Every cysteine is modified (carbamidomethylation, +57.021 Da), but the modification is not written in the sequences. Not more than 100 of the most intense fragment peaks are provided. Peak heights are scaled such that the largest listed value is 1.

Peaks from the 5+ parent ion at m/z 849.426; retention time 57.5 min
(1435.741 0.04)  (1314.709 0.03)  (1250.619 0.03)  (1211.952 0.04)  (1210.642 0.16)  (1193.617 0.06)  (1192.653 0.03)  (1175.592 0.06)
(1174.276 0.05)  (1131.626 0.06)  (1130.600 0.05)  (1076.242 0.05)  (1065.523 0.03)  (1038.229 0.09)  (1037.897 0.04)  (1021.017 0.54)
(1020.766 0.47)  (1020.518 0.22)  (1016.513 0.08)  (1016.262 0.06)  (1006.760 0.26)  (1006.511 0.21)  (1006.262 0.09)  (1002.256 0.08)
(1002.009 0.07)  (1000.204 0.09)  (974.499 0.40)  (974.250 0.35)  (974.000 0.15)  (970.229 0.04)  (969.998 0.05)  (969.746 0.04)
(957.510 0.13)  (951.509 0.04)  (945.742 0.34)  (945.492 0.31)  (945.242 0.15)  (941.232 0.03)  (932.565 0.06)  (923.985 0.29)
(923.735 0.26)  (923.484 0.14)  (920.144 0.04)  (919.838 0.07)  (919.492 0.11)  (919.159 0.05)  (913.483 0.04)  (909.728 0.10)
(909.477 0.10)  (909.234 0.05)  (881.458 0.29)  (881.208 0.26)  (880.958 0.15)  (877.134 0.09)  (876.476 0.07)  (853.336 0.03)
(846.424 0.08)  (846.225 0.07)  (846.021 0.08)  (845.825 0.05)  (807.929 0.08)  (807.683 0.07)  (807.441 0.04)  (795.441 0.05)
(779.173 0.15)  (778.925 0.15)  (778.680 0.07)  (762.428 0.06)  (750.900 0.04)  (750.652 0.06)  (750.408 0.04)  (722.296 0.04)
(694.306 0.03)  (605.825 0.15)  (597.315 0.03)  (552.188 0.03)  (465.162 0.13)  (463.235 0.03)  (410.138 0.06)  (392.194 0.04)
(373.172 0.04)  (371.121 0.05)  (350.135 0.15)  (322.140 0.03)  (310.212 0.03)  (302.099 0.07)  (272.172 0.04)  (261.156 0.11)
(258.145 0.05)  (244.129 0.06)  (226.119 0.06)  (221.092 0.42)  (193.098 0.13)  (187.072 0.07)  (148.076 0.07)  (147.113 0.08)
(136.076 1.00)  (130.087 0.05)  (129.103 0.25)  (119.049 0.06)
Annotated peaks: y1 at 147.11 | y2 at 261.16 | y3 at 392.19 | y4 at 463.24 | y10 at 1210.64 | y10^2 at 605.83 | y13^2 at 762.43 | y20^2 at 1192.65 | y20^3 at 795.44 | y23^3 at 876.48 | y24^3 at 919.16 | y25^2 at 1435.74 | y25^3 at 957.51 | y26^3 at 1000.20 | y27^3 at 1037.90 | y28^3 at 1076.24 | y29^3 at 1130.60 | y30^3 at 1174.28 | y31^3 at 1211.95 | b2 at 221.09 | b3 at 350.14 | b4 at 465.16 | b5 at 552.19 | b7 at 722.30 | b8 at 853.34 | y1-H2O at 129.10 | y1-NH3 at 130.09 | y2-NH3 at 244.13 | y10-NH3 at 1193.62 | y10-NH3^2 at 597.32 | a2 at 193.10 | a3 at 322.14 | a7 at 694.31 | p-NH3^5 at 845.83 | int SGL at 258.15 | int GED at 302.10 | int DSGL at 373.17 | int MYD at 410.14 | Y immonium at 136.08 | p-NH3^5 isotope at 846.02 | p-NH3^5 2nd isotope at 846.23 | p-NH3^5 3rd isotope at 846.42 | y24^3 isotope at 919.49 | y27^3 isotope at 1038.23
Sequence: YGEDSGLMYDLKDQGGELLSLRYDLTVPFARYLAMNK via the M+1 peak
Confidence in the match: 90%
Chemical formula: C190H293N47O59S2 | Monoisotopic mass: 4241.0813 Da | Backbone bonds with an ion: 20 of 36 | Order taken from the database: Y1-G2, G15-E17, L18-D24, L25-V27, P28-L33

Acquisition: Taxon: Homo sapiens. Enzyme: trypsin. Peptide fragmentation: HCD.